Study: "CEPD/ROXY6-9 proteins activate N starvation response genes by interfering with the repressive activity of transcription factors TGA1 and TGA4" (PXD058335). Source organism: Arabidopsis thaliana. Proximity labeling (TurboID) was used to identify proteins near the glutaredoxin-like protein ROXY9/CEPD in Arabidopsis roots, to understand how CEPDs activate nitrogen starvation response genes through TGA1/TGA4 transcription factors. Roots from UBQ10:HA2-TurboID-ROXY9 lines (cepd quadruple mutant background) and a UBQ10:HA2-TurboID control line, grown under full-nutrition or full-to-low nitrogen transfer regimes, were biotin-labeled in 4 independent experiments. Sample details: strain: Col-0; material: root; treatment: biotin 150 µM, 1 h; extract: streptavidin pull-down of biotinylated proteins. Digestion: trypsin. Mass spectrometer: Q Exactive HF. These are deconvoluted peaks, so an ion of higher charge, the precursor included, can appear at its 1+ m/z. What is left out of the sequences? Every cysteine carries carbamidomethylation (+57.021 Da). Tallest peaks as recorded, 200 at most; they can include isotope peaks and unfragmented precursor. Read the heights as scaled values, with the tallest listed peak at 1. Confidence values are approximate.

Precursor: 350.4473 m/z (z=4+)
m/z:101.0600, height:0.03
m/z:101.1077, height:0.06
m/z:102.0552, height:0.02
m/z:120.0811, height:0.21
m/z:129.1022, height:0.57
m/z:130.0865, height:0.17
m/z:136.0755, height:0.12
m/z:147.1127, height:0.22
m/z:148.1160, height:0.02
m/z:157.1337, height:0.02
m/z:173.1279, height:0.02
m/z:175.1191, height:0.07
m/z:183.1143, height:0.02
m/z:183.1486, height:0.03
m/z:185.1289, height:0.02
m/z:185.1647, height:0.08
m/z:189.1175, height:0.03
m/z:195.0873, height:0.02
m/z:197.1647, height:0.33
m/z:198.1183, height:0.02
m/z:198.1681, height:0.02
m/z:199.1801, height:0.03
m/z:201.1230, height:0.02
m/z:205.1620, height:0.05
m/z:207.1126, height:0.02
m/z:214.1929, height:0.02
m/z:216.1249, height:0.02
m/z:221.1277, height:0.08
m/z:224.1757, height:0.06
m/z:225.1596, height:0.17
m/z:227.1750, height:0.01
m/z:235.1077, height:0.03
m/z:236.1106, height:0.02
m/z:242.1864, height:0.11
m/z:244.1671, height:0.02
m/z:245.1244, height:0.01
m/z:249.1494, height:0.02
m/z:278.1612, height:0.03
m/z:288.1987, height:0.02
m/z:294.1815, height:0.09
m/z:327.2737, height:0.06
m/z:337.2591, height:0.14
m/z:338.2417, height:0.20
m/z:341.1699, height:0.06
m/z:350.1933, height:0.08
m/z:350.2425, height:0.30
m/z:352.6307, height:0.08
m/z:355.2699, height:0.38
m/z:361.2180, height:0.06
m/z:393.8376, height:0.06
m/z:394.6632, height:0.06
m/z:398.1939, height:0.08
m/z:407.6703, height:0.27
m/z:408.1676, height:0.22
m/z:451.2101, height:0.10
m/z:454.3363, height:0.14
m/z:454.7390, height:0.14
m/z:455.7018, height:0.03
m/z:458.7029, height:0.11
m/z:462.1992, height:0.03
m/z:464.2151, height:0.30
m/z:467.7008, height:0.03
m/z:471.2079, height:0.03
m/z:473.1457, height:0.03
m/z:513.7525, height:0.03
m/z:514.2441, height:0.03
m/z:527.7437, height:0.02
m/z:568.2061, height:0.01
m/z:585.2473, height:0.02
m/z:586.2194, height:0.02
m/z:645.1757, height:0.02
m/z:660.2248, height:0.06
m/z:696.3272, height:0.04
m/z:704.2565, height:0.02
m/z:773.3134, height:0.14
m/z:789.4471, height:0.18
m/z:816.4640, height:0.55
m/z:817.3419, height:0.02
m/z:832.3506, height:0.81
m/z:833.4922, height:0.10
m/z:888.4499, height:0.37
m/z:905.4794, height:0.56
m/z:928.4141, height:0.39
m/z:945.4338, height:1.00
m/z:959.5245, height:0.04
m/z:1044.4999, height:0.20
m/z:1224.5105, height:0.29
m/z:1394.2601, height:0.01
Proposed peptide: KLLVIANDVTFK plus a calcium ion in place of two protons (+37.947 Da), site not determined 90%
Neutral mass: 1397.760 Da
Identified fragments: 147.1127: y1, 294.1815: y2, 198.1183: y3²⁺, 832.3506: y7, 945.4338: y8, 1044.4999: y9, 242.1864: b2, 355.2699: b3, 454.3363: b4, 905.4794: b8, 129.1022: y1-H2O, 130.0865: y1-NH3, 407.6703: y7-H2O²⁺, 928.4141: y8-NH3, 464.2151: y8-H2O²⁺, 513.7525: y9-H2O²⁺, 514.2441: y9-NH3²⁺, 224.1757: b2-H2O, 225.1596: b2-NH3, 337.2591: b3-H2O, 338.2417: b3-NH3, 888.4499: b8-NH3, 101.1077: a1, 214.1929: a2, 327.2737: a3, 157.1337: int. IA-CO, 173.1279: int. VT-CO, 183.1143: int. VT-H2O, 185.1289: int. IA, 199.1801: int. LL-CO, 201.1230: int. VT, 227.1750: int. LL, 120.0811: imm(F), 148.1160: y1 iso1